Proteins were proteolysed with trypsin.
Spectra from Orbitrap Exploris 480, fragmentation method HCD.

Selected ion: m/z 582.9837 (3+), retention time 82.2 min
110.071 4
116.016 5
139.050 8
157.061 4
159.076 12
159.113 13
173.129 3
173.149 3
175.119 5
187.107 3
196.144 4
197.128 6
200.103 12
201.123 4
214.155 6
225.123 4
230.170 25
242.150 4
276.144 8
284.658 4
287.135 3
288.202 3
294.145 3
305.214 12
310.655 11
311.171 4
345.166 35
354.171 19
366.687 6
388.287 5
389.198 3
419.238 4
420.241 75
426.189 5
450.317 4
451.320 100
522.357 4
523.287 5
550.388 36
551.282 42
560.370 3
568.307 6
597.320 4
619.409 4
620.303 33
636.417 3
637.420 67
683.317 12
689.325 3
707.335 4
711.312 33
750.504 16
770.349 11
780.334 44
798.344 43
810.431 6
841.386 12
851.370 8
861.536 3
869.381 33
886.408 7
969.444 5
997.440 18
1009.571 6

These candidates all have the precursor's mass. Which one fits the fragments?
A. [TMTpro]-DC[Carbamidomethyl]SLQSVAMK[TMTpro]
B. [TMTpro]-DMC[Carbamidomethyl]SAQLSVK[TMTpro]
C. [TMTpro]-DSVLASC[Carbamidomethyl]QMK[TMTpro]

The answer is B. b and y ions that find a matching peak: 2 for A, 10 for B and 2 for C.

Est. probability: 99%
Annotation:
- 451.320: y1
- 550.388: y2
- 637.420: y3
- 750.504: y4
- 420.241: b1
- 551.282: b2
- 711.312: b3
- 798.344: b4
- 869.381: b5
- 997.440: b6
- 619.409: y3-H2O
- 861.536: y5-NH3
- 780.334: b4-H2O
- 851.370: b5-H2O
- 523.287: a2
- 683.317: a3
- 770.349: a4
- 841.386: a5
- 969.444: a6
- 159.076: int(SA)
- 159.113: int(SV-CO)
- 173.129: int(LS-CO)
- 187.107: int(SV)
- 200.103: int(AQ)
- 201.123: int(LS)
- 214.155: int(QL-CO)
- 242.150: int(QL)
- 287.135: int(SAQ)
- 305.214: intact tag